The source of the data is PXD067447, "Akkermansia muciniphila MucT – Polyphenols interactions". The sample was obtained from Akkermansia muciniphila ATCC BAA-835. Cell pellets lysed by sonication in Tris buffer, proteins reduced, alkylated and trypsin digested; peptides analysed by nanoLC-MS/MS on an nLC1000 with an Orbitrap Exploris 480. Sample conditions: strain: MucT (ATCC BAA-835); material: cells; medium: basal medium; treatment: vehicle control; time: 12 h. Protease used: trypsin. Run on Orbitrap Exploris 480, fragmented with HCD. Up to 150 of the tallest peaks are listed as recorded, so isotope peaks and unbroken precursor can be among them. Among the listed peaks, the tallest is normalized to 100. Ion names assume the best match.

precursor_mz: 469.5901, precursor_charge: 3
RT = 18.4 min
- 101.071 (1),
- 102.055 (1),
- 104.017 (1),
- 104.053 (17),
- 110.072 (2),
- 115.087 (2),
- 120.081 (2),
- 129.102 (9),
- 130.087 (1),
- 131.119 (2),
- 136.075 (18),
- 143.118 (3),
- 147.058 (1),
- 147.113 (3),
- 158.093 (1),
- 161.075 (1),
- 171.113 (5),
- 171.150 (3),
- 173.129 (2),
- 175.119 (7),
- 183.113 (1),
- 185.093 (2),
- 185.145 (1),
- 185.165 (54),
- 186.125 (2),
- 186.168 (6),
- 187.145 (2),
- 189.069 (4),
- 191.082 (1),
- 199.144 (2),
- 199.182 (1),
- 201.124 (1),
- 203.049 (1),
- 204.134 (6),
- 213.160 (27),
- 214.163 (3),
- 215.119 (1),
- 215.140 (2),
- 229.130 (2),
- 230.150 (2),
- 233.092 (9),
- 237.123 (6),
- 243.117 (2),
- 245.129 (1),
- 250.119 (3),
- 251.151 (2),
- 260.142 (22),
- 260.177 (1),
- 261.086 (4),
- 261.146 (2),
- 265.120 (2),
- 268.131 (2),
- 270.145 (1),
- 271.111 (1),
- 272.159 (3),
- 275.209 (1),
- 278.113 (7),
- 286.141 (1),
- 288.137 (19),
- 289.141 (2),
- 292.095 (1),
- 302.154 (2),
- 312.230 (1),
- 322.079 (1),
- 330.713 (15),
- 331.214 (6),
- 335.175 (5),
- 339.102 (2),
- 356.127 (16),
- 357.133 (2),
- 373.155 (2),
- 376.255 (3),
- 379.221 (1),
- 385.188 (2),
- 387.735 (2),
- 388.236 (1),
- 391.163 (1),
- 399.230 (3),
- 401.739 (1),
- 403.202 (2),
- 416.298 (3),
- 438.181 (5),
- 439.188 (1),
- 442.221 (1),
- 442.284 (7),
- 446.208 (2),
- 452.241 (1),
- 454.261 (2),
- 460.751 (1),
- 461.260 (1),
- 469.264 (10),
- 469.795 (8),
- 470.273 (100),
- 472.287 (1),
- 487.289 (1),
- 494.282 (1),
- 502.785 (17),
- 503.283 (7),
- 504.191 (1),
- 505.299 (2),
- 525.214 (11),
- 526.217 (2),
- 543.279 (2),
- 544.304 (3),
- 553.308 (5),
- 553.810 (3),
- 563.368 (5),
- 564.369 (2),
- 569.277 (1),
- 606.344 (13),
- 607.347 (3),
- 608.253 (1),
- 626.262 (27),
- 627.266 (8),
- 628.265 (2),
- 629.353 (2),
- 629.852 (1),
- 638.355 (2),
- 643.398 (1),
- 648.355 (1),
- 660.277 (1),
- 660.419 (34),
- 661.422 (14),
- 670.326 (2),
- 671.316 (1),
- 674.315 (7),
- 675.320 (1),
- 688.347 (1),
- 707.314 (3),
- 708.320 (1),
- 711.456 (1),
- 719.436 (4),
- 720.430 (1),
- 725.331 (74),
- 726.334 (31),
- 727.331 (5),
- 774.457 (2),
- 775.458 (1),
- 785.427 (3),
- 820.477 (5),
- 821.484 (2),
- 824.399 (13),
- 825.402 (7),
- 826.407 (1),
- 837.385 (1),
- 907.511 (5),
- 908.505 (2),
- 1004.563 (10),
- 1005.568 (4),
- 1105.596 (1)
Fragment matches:
147.113 → y1 +K
275.209 → y2 +K
376.255 → y3 +T
505.299 → y4 +E
606.344 → y5 +T
719.436 → y6 +I
820.477 → y7 +T
907.511 → y8 +S
454.261 → y8²⁺
1004.563 → y9 +P
502.785 → y9²⁺
553.308 → y10²⁺ +T
638.355 → y12²⁺ +GL
189.069 → b2 +MG
302.154 → b3 +L
403.202 → b4 +T
129.102 → y1-H2O
130.087 → y1-NH3
487.289 → y4-H2O
401.739 → y7-H2O²⁺
544.304 → y10-H2O²⁺
629.353 → y12-H2O²⁺
385.188 → b4-H2O
569.277 → b6-H2O
670.326 → b7-H2O
161.075 → a2
102.055 → immonium E
104.053 → immonium M
503.283 → y9²⁺ isotope
553.810 → y10²⁺ isotope
607.347 → y5 isotope
629.852 → y12-H2O²⁺ isotope
821.484 → y7 isotope
1005.568 → y9 isotope
Candidate peptides:
* MGLTPSTITETKK | 99%
Mods: none
Molecular formula: C60H107N15O21S
Calculated mass: 1405.7487 Da
Mass error: -0.1 ppm
Intensity explained: 16%
Source protein: beta-N-acetylhexosaminidase (Amuc_2019, B2UP58)
Organism: Akkermansia muciniphila
Probably mixed in: IVVTSCMGK, 2+, precursor 469.25. Ions: y2 204.134, b2 213.160, b3 312.230, y3 335.175, y4 438.181, y5 525.214, y6 626.262, y7 725.331, y8 824.399